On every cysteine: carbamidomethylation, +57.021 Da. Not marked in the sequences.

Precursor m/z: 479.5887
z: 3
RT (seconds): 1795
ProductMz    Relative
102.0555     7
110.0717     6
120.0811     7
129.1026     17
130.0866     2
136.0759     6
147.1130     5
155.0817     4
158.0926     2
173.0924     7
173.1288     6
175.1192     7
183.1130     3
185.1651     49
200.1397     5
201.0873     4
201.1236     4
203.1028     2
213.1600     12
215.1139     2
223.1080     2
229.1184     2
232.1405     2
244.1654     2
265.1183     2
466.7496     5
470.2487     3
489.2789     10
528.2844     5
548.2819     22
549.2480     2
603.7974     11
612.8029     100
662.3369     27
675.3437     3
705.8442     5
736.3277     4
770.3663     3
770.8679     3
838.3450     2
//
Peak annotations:
175.12,y1 +R
232.14,y2 +G
489.28,y5 +GTV
675.34,y7 +AD
466.75,y9(2+) +TR
548.28,y10(2+) +Y
612.80,y11(2+) +E
662.34,y12(2+) +V
213.16,b2 +LV
158.09,y1-17
215.11,y2-17
603.80,y11-18(2+)
185.17,a2
173.13,int(TV-28)
183.11,int(TV-18)
201.12,int(TV)
229.12,int(VE)
265.12,int(YT)
102.06,E immonium
136.08,Y immonium
Sequence: LVEYTRADGTVGR [confident]
Mods: none | Precursor error: +1.6 ppm | Intensity explained: 76% | Source protein: Smad nuclear-interacting protein 1 (SNIP1, Q8TAD8) | Position in protein: 310-322 | Observed mass: 1435.744 Da

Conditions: Sample: Homo sapiens. Sample conditions: strain: K562; material: nuclear fraction; extract: total protein; method: nanoLC-MS/MS Q Exactive Plus, data-dependent. Digest: trypsin. Spectra were acquired by HCD fragmentation.